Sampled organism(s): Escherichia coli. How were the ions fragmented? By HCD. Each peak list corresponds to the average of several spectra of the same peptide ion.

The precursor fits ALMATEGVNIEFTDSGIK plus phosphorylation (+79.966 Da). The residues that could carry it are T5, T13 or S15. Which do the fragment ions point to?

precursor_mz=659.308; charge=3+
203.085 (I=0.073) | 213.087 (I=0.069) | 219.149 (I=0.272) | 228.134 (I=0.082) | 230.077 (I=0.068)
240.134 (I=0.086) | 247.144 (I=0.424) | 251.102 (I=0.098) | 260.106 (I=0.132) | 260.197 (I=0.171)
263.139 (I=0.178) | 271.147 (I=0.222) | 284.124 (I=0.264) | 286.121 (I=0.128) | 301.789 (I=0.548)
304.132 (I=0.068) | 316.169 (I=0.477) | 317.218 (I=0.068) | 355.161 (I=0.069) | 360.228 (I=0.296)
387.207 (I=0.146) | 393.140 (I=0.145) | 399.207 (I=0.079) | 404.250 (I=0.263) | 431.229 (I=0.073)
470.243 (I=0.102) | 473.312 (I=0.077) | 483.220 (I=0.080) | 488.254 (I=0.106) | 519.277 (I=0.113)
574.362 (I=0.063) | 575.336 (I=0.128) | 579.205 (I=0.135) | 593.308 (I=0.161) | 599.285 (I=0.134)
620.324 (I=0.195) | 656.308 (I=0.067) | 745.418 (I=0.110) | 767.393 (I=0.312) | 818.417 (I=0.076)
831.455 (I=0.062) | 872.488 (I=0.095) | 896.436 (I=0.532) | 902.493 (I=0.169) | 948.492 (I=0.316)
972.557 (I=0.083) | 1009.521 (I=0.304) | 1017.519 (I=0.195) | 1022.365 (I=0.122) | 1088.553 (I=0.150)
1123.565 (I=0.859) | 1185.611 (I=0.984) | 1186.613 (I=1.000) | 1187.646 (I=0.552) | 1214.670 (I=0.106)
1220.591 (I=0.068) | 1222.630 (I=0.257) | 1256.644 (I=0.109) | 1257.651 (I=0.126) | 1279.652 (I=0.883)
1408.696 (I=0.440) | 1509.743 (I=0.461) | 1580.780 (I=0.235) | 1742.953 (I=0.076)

What is seen for y8 at 896.436, y10 at 1123.565 and y12 at 1279.652 fits T5 and does not fit T13. y8 at 896.436, y10 at 1123.565 and y12 at 1279.652 can be explained by T5 but not by S15. Localized to T5: ALMAT(+79.97)EGVNIEFTDSGIK.

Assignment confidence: 0.99
Explained peaks: 260.20 y2, 317.22 y3, 404.25 y4, 519.28 y5, 620.32 y6, 767.39 y7, 896.44 y8, 1009.52 y9, 1123.57 y10, 1222.63 y11, 1279.65 y12, 1408.70 y13, 316.17 b3, 387.21 b4, 470.24 b5-H3PO4, 599.29 b6-H3PO4, 656.31 b7-H3PO4